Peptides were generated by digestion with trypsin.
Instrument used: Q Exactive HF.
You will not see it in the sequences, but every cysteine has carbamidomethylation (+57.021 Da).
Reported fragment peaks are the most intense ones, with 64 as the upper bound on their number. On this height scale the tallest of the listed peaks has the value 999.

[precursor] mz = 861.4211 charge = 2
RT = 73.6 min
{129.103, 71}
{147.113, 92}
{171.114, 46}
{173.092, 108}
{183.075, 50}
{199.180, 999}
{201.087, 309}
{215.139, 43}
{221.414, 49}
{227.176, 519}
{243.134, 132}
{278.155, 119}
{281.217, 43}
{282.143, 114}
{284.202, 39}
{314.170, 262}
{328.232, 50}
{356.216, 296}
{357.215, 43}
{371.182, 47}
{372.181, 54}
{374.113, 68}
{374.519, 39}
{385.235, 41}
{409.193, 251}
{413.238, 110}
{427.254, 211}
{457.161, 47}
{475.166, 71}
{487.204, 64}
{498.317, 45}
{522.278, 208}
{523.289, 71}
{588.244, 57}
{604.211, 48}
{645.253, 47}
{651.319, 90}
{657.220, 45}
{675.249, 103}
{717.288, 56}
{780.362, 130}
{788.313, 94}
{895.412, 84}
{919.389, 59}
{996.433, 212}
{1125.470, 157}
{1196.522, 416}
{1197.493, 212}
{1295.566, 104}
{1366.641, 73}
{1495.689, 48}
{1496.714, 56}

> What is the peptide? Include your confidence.
LIEAVAETDEELMMK [0.99]

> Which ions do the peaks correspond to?
129.103: y1-H2O, 147.113: y1, 171.114: int. AV, 173.092: int. EA-CO, 183.075: int. EA-H2O, 199.180: a2, 201.087: int. EA, 215.139: int. IE-CO, 227.176: b2, 243.134: int. IE, 278.155: y2, 314.170: int. IEA, 356.216: b3, 409.193: y3, 413.238: int. IEAV, 427.254: b4, 475.166: int. ETDE, 487.204: int. DEEL, 522.278: y4, 651.319: y5, 780.362: y6, 996.433: y8, 1125.470: y9, 1196.522: y10, 1295.566: y11, 1366.641: y12, 1495.689: y13

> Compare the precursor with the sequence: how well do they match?
Since the calculated m/z is 861.4204, the error works out to +0.8 ppm.

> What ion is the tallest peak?
Identity of m/z 199.180: a2 - the first 2 residues (LI), charge 1+, minus CO.

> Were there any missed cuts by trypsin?
No.

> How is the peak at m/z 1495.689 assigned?
The m/z 1495.689 peak is y13, meaning the last 13 residues (EAVAETDEELMMK), charge 1+.